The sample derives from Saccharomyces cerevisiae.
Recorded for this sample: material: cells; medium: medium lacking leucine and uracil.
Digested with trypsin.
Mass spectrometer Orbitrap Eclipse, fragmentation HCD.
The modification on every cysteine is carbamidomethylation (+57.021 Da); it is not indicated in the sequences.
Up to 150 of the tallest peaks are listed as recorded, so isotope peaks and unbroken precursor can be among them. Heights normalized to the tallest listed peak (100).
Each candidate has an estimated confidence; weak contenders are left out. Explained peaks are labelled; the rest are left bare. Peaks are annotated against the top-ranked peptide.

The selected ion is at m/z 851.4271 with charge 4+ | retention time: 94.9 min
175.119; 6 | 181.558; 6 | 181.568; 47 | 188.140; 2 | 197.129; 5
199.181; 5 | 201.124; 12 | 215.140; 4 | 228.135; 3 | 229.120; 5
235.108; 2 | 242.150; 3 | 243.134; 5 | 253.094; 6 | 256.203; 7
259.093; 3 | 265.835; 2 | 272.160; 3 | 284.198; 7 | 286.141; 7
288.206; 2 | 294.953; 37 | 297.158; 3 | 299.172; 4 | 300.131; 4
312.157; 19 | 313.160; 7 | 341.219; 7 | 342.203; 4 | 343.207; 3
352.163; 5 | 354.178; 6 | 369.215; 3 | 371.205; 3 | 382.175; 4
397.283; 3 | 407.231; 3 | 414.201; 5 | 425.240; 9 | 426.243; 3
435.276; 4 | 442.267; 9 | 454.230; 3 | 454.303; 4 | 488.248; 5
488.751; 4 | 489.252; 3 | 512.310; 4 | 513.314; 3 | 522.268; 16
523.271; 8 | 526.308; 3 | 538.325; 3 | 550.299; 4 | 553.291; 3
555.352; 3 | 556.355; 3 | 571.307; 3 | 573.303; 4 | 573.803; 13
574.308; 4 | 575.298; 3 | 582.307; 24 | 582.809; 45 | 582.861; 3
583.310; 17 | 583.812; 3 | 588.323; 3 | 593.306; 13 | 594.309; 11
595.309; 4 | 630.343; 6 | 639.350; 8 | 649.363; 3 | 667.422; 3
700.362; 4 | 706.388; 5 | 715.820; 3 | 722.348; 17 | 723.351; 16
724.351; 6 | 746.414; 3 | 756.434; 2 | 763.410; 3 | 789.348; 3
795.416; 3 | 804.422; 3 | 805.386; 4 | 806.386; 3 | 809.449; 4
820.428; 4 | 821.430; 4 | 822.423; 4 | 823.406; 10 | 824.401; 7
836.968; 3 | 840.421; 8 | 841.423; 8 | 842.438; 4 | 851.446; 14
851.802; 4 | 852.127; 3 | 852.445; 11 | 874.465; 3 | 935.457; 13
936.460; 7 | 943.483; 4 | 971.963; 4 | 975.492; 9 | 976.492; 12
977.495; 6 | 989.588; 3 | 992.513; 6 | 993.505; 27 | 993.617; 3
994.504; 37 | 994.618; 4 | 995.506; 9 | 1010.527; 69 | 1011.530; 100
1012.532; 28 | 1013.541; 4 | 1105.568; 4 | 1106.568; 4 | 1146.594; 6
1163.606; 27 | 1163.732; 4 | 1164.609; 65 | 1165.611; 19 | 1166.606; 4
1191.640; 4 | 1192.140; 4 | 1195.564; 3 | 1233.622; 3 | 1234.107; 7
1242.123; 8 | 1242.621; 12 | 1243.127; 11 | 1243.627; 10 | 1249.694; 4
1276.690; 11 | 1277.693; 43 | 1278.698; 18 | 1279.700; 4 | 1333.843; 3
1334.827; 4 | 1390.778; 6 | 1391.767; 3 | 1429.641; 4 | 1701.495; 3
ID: no reliable match